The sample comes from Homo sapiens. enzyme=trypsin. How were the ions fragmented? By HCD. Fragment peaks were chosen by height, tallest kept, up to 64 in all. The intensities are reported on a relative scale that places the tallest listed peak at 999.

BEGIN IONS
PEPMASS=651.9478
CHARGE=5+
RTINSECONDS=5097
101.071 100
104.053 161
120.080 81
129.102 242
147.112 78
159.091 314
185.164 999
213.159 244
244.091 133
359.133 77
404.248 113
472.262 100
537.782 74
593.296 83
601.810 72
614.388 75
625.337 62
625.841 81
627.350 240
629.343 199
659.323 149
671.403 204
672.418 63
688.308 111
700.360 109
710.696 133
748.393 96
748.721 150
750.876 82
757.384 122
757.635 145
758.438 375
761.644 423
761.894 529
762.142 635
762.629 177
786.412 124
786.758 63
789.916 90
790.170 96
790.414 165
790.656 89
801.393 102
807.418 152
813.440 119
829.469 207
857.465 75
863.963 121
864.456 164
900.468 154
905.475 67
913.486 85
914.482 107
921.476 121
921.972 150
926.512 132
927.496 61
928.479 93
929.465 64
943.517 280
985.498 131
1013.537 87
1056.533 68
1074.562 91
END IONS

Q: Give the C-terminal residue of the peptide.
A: K, lysine.

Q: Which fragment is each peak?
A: 147.112 (y1), 404.248 (y3), 614.388 (y5), 671.403 (y6), 758.438 (y7), 829.469 (y8), 943.517 (y9), 472.262 (y9^2), 1074.562 (y10), 537.782 (y10^2), 601.810 (y11^2), 659.323 (y12^2), 710.696 (y19^3), 748.393 (y20^3), 213.159 (b2), 900.468 (b8), 1013.537 (b9), 913.486 (b16^2), 129.102 (y1-18), 1056.533 (y10-18), 593.296 (y11-17^2), 185.164 (a2), 101.071 (imm Q), 104.053 (imm M), 748.721 (y20^3+i)

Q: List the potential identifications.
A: VISDKDLELLLDRSDLIDQMNASGPIKEK (confidence 99%)

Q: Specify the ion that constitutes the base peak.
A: m/z 185.164 is a2: the first 2 residues (VI), charge 1+, minus CO.

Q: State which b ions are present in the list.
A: b2, b8, b9 and b16.